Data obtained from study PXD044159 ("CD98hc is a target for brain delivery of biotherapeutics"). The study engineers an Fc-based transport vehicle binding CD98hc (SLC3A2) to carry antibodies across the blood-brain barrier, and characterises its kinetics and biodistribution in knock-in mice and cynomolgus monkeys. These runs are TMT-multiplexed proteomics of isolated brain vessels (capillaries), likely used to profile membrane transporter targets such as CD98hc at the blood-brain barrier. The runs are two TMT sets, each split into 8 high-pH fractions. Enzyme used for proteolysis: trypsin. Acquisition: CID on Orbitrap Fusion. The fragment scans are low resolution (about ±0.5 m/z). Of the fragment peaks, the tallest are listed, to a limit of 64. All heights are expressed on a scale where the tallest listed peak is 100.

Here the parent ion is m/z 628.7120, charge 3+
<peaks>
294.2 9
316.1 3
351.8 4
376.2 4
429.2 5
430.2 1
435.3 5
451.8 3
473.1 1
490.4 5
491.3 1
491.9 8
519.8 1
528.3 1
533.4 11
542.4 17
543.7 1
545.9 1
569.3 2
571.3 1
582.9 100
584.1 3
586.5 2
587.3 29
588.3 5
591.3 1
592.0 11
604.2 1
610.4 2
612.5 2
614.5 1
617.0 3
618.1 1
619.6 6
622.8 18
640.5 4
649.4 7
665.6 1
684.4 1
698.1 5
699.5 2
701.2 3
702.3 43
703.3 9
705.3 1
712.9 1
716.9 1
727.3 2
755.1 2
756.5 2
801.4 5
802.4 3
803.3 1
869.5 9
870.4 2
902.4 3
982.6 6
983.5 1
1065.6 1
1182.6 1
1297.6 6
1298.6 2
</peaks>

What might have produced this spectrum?
[TMT6plex]-DLIQGLLTVDPNK[TMT6plex], probability 99%

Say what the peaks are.
294.2 is y(3)++, 351.8 is y(4)++, 376.2 is y(1), 435.3 is b(6)++, 451.8 is y(6)++, 490.4 is y(2), 491.3 is y(2) isotope, 491.9 is b(7)++, 533.4 is b(8)-H2O++, 542.4 is b(8)++, 569.3 is y(3)-H2O, 582.9 is b(9)-H2O++, 587.3 is y(3), 588.3 is y(3) isotope, 592.0 is b(9)++, 622.8 is parent-H2O+++, 640.5 is b(10)-H2O++, 649.4 is b(10)++, 698.1 is b(11)++, 702.3 is y(4), 703.3 is y(4) isotope, 755.1 is b(12)++, 801.4 is y(5), 802.4 is y(5) isotope, 869.5 is b(6), 870.4 is b(6) isotope, 902.4 is y(6), 982.6 is b(7), 983.5 is b(7) isotope, 1297.6 is b(10), 1298.6 is b(10) isotope